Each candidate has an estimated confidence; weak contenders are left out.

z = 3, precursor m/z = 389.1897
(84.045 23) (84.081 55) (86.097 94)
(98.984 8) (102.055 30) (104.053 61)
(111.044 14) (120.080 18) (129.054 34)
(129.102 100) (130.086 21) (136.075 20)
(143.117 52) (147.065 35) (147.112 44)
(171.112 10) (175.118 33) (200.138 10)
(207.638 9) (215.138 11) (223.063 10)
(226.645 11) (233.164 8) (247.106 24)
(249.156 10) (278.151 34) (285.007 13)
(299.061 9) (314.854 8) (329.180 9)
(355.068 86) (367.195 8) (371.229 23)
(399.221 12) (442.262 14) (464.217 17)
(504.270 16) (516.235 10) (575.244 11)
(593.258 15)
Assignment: AKELMEGEMK
Reliability: almost certain
Chemical formula: C48H84N12O17S2 | Share of listed intensity explained: 54% | Bond coverage: 7 of 9 | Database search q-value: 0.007 | Protein match: Nucleoid-associated protein NITMOv2_0205 (ybaB, A0A0K2G6T8) | Residues: 86-95 | Protein's organism: Nitrospira moscoviensis | Measured neutral mass: 1164.547 Da | Order not shown by the fragments: A1-K2, G7-E8
Interpreted peaks: y1 (147.112), y2 (278.151), y4 (464.217), y5 (593.258), b2 (200.138), b3 (329.180), b4 (442.262), y1-H2O (129.102), y1-NH3 (130.086), y5-H2O (575.244), internal-KEL (371.229), immonium E-H2O (84.045), immonium K-NH3 (84.081), immonium L/I (86.097), immonium E (102.055), immonium M (104.053)

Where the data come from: Sample from Nitrospira moscoviensis. Recorded for this sample: run type: fraction series; strain: M-1; genome: NZ_CP011801.1; material: cells; medium: NOB mineral salts medium with nitrite; setting: membrane bioreactor, steady state; extract: soluble protein fraction, high pH reversed-phase fractionated; fraction: high pH fraction 1. Peptides were produced with trypsin as the protease. Mass spectrometer: Q Exactive.